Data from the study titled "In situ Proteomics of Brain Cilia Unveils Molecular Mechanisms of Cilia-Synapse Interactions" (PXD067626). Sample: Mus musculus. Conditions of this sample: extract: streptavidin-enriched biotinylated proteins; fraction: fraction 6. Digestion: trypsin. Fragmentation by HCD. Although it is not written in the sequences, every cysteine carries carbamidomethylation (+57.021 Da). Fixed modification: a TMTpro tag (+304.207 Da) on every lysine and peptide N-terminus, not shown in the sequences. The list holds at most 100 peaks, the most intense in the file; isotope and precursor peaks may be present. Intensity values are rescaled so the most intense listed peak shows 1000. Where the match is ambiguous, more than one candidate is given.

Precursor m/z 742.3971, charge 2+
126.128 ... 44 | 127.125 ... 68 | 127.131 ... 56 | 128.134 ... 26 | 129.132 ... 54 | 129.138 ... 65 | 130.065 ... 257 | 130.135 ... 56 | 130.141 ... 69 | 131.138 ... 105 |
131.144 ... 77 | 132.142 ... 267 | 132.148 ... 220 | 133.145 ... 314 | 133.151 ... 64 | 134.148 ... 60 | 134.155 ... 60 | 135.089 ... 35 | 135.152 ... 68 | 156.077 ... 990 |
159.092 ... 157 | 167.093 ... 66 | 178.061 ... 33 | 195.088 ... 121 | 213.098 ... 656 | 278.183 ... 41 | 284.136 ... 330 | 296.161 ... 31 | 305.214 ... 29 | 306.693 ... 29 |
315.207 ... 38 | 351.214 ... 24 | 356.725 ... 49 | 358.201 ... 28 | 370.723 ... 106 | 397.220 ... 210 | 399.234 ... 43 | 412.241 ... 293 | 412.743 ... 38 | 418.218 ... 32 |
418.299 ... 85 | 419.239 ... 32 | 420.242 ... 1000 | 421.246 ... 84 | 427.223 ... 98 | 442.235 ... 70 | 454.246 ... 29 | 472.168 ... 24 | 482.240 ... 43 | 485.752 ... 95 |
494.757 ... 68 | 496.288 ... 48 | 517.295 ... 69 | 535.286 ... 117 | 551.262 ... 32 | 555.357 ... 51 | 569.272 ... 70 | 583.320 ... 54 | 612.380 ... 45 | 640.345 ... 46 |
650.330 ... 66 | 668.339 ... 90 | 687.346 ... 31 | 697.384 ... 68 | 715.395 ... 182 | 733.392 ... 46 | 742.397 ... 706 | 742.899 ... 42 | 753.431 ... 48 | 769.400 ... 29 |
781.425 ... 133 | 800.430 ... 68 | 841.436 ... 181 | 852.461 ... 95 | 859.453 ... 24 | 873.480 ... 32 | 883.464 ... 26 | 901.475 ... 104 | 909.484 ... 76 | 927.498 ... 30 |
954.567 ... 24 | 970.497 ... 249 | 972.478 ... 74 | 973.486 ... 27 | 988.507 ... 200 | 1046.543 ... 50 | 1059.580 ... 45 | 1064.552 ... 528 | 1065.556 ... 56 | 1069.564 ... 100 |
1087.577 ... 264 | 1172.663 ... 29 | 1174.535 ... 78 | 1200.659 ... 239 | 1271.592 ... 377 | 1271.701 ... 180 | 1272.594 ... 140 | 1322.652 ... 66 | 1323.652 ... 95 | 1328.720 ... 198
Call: DPPTWSVLAGH (confident)
Modifications: only the fixed ones; Chemical formula: C62[13C]7H103N15[15N]2O19; Error: +0.3 ppm; Share of listed intensity explained: 72%; Bonds covered: 9 of 10; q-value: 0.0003; From protein: Talin-2 (Tln2, Q71LX4); Position in protein: 1629-1639; Neutral mass: 1482.780 Da; Specificity: one end was not made by the enzyme; Order not fixed by the main ion series: P3-T4
Labelled peaks:
- b_1, 420.24
- y_1, 156.08
- precursor 2+, 742.40
- y_2, 213.10
- y_10, 1064.55
- y_3, 284.14
- tag reporter, 133.15
- tag reporter, 132.14
- b_7, 1087.58
- b_6-H2O, 970.50
- b_8, 1200.66
- tag reporter, 132.15
- y_4, 397.22
- b_6, 988.51
- b_10, 1328.72
- b_4, 715.40
- b_9, 1271.70
- immonium W, 159.09
- y_2-H2O, 195.09
- tag reporter, 131.14
- b_5, 901.48
- b_7-H2O, 1069.56
- internal PPTWSV, 668.34
- b_1 isotope, 421.25
- tag reporter, 131.14
- internal PPTWS, 569.27
- b_2, 517.30
- tag reporter, 130.14
- tag reporter, 135.15
- b_4-H2O, 697.38
- tag reporter, 127.13
- tag reporter, 129.14
- tag reporter, 133.15
- tag reporter, 134.15
- tag reporter, 134.16
- y_10 isotope, 1065.56
- tag reporter, 127.13
- tag reporter, 130.14
- tag reporter, 129.13
- y_6, 583.32
- y_10-H2O, 1046.54
- y_5, 496.29
- precursor-H2O 2+, 733.39
- a_7, 1059.58
- tag reporter, 126.13
- internal PPTW, 482.24
- precursor 2+ isotope, 742.90
- a_5, 873.48
- internal PPT, 296.16
- a_8, 1172.66
- whole tag, 305.21
- y_7, 769.40
- tag reporter, 128.13
- b_5-H2O, 883.46